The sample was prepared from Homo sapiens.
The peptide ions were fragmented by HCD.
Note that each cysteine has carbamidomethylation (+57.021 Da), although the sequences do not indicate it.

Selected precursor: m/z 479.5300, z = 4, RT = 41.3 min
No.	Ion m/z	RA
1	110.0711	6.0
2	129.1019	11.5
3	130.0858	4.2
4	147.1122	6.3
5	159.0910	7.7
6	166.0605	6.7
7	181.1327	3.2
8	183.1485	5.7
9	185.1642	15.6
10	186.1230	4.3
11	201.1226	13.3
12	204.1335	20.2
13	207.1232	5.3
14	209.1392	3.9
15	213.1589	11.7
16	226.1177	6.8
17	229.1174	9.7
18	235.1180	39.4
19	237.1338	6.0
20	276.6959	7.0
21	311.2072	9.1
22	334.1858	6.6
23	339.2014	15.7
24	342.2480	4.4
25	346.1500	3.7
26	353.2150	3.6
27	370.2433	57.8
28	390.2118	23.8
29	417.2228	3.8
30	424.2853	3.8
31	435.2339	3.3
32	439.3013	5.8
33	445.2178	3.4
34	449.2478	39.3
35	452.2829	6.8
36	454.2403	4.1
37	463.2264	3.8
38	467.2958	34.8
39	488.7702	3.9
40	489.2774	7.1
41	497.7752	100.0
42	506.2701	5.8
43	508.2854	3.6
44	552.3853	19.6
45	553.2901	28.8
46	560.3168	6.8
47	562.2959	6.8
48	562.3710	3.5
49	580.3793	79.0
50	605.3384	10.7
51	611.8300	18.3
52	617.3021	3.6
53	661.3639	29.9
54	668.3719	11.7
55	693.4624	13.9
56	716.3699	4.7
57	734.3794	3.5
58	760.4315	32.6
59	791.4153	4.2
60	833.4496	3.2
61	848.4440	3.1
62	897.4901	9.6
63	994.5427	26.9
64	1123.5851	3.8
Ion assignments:
147.1122,y(1)
204.1335,y(2)
390.2118,y(3)
489.2774,y(4)
560.3168,y(5)
661.3639,y(6)
760.4315,y(7)
897.4901,y(8)
449.2478,y(8)^2+
994.5427,y(9)
497.7752,y(9)^2+
1123.5851,y(10)
562.2959,y(10)^2+
611.8300,y(11)^2+
668.3719,y(12)^2+
129.1019,y(1)-H2O
130.0858,y(1)-NH3
186.1230,y(2)-H2O
488.7702,y(9)-H2O^2+
553.2901,y(10)-H2O^2+
185.1642,int. IV-CO
201.1226,int. VT
207.1232,int. PH-CO
209.1392,int. HV-CO
213.1589,int. IV
226.1177,int. AGP
229.1174,int. VE
235.1180,int. PH
237.1338,int. HV
334.1858,int. PHV
339.2014,int. LAGP
435.2339,int. PHVT
463.2264,int. VEPH
506.2701,int. PHVTA
605.3384,int. PHVTAV
110.0711,imm(H)
159.0910,imm(W)
Call: GALAGPIIVEPHVTAVWGK
Confidence: high, 90%
Not ruled out: none
PTMs: none
Precursor error: +9.5 ppm
Intensity explained: 65%
Precursor neutral mass: 1914.091 Da
Residues the ladder does not order: G1-I7